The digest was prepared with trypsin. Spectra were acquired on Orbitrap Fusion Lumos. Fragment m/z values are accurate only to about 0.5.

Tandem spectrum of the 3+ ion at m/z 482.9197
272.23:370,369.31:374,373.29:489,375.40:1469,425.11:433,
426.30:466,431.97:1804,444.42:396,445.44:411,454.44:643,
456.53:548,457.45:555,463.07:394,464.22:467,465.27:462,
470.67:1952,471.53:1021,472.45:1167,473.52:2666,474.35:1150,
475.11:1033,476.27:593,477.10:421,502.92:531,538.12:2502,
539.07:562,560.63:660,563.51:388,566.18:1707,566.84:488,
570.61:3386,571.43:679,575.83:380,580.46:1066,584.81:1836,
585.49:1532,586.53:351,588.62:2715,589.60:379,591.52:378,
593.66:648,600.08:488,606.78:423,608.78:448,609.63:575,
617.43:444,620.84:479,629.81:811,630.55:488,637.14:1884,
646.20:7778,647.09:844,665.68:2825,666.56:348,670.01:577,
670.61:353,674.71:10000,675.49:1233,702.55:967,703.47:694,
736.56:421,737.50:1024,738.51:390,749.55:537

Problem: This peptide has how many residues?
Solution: A total of 14 residues.

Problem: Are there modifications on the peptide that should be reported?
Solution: None.

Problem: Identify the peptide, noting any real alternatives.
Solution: VGDTVLIGEHGGHR, 0.99

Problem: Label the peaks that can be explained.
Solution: 272.23: b3, 373.29: b4, 375.40: y7 2+, 426.30: y4, 431.97: y8 2+, 538.12: y10 2+, 585.49: b6, 586.53: b6 isotope, 588.62: y11 2+, 637.14: b13 2+ or y12-H2O 2+, 646.20: y12 2+, 674.71: y13 2+

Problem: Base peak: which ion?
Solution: The peak at m/z 674.71 is the ion y13 2+, which here means the last 13 residues (GDTVLIGEHGGHR), charge 2+.

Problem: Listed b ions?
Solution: b3, b4 and b6.